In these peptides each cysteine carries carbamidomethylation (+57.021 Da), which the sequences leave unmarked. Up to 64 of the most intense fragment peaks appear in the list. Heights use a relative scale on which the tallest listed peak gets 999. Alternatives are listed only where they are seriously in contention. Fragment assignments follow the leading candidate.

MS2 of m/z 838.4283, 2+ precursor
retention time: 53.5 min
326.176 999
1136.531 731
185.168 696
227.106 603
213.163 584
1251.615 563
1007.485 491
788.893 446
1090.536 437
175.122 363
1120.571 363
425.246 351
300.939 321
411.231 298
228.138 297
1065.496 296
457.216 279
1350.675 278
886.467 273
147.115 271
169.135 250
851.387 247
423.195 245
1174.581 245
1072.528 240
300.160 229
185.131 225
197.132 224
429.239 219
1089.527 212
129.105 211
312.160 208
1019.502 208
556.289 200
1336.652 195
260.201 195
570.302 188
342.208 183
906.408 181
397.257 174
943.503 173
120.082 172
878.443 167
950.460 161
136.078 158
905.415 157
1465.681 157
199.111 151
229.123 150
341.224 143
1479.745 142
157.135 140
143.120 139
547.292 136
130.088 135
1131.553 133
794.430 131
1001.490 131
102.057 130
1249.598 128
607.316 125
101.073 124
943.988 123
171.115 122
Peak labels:
147.115	y(1) +K
260.201	y(2) +L
878.443	y(7)
1007.485	y(8) +E
1120.571	y(9) +I
1251.615	y(10) +M
1350.675	y(11) +V
788.893	y(13)^2 +PE
197.132	b(2) +VP
326.176	b(3) +E
425.246	b(4) +V
556.289	b(5) +M
129.105	y(1)-H2O
130.088	y(1)-NH3
169.135	a(2)
457.216	internal-PEVM
570.302	internal-PEVMI
101.073	imm(Q)
102.057	imm(E)
Rank 1: VPEVMIEQETEMLK (prob. 99%)
Mods: none; Elemental formula: C72H122N16O25S2; Theoretical neutral mass: 1674.8208 Da; Precursor mass error: +12.6 ppm; Matched intensity: 35%; Bonds covered: 9 of 13; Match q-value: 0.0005; Protein: Trigger factor (tig, A0A1D2L5E3); Protein positions: 303-316; Precursor neutral mass: 1674.842 Da; Termini: one end was not made by the enzyme; Residues whose order the peaks leave open: Q8-M12

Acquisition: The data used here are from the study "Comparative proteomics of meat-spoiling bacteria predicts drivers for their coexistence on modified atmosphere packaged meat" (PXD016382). The sample: material: bacterial cells; medium: meat simulation medium; time: exponential growth phase. Protein cleavage by trypsin. Acquired on Q Exactive HF-X with HCD.